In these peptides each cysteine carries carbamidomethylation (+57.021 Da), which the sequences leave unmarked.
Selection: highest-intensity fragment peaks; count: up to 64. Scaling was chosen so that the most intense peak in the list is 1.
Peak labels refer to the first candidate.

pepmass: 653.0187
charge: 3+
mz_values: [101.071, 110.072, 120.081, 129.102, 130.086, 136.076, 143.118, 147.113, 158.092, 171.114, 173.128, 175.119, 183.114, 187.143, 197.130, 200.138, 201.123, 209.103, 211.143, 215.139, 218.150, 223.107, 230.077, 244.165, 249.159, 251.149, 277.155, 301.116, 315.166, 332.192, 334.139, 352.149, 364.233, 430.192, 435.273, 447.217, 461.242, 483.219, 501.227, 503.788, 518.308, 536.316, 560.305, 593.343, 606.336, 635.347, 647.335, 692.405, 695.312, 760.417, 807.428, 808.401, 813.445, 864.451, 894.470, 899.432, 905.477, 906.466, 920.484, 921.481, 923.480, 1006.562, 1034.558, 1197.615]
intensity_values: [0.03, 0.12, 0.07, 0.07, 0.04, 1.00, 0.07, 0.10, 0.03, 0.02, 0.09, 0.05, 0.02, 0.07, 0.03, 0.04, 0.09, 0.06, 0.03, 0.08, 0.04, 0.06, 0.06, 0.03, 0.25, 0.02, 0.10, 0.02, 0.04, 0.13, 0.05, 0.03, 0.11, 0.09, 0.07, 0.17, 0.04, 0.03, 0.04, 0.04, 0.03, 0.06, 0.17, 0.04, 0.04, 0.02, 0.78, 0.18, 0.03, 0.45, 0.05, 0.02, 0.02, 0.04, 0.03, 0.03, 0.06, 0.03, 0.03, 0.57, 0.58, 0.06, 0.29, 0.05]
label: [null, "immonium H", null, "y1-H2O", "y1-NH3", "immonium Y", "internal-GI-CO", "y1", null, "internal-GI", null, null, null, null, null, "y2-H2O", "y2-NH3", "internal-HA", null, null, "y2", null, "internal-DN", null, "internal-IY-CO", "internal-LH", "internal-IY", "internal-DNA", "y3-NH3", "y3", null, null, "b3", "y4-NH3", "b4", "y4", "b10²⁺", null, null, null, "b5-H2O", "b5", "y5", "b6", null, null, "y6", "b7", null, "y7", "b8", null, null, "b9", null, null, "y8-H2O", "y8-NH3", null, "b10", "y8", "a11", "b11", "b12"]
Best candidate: ILHATGVN(deam)GGIYLSIDNAK, almost certain, 99%
Formula: C87H141N23O28
Error: +1.3 ppm
Observed mass: 1956.034 Da

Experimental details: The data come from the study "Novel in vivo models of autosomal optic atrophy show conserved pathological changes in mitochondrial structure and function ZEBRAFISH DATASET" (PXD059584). The sample is from Danio rerio. Sample details: material: larval heads. Digestion protease: trypsin. Tandem mass spectra were obtained on Q Exactive. Charge deconvolution was applied to those fragments whose charge was readable.